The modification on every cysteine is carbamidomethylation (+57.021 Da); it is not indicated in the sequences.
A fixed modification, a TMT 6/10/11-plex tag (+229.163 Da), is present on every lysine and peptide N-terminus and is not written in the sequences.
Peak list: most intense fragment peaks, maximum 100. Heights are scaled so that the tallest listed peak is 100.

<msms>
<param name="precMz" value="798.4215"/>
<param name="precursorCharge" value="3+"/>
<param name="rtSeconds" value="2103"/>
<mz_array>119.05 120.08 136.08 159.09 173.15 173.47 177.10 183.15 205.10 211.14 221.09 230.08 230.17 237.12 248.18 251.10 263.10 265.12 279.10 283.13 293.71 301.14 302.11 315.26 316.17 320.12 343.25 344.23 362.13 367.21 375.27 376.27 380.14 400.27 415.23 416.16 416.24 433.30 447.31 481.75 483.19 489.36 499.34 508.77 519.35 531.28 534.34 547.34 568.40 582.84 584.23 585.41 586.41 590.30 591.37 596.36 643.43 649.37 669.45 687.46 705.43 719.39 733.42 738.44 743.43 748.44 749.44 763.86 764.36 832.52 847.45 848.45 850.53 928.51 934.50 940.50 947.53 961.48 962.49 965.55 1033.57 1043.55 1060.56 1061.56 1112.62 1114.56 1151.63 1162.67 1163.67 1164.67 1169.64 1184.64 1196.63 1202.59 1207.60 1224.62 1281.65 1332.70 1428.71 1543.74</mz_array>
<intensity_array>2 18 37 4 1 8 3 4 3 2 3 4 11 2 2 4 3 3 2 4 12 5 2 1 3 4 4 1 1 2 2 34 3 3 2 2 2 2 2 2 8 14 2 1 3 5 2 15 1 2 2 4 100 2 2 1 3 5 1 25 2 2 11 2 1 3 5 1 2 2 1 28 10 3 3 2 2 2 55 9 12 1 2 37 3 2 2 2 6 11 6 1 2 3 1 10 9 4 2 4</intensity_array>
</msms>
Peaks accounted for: y1 +K (376.27), y2 +L (489.36), y3 +P (586.41), y3²⁺ (293.71), y4 +T (687.46), y4²⁺ (344.23), y5 +Y (850.53), y6 +D (965.55), y7 +F (1112.62), y8 +G (1169.64), y9 +Y (1332.70), b1 +I (343.25), b2 +G (400.27), b3 +F (547.34), b4 +W (733.42), b5 +D (848.45), b6 +N (962.49), b7 +V (1061.56), b8 +Y (1224.62), b9 +G (1281.65), b10 +F (1428.71), b11 +D (1543.74), y3-H2O (568.40), y4-H2O (669.45), y5-H2O (832.52), y6-H2O (947.53), y8-H2O (1151.63), b7-H2O (1043.55), b8-NH3 (1207.60), a1 (315.26), a3 (519.35), a4 (705.43), a6 (934.50), a7 (1033.57), a8 (1196.63), int GF-CO (177.10), int PL-CO (183.15), int GF (205.10), int PL (211.14), int YG (221.09), int DN (230.08), int YT-CO (237.12), int DY-CO (251.10), int FD (263.10), int YT (265.12), int DY (279.10), int WD (302.11), int GFD (320.12), int DYT-H2O (362.13), int DYT (380.14), int WDN (416.16), int YGFD (483.19), immonium F (120.08), immonium Y (136.08), immonium W (159.09), intact tag (230.17)
Top hit: IGFWDNVYGFDYTPLK
Certainty: 99%
Molecular formula: C111[13C]8H167N21[15N]2O29; Monoisotopic mass: 2392.2509 Da; Share of listed intensity explained: 82%; Cleavages seen: 15 of 15; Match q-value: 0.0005; Protein: type I protein arginine methyltransferase (CTHT_0052770, G0SDS0); Residues: 214-229; Observed mass: 2392.243 Da; Residues whose order the peaks leave open: none

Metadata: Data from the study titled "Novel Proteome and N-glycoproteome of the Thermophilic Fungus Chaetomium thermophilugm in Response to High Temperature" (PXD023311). Taxonomy: Thermochaetoides thermophila. Recorded for this sample: strain: CGMCC 3.17990; material: mycelium; medium: CCM medium; time: 3 days growth; temperature: 30, 50 and 55 °C mixed in one TMT set; fraction: 16. Protease used: trypsin. Setup: Q Exactive Plus, HCD.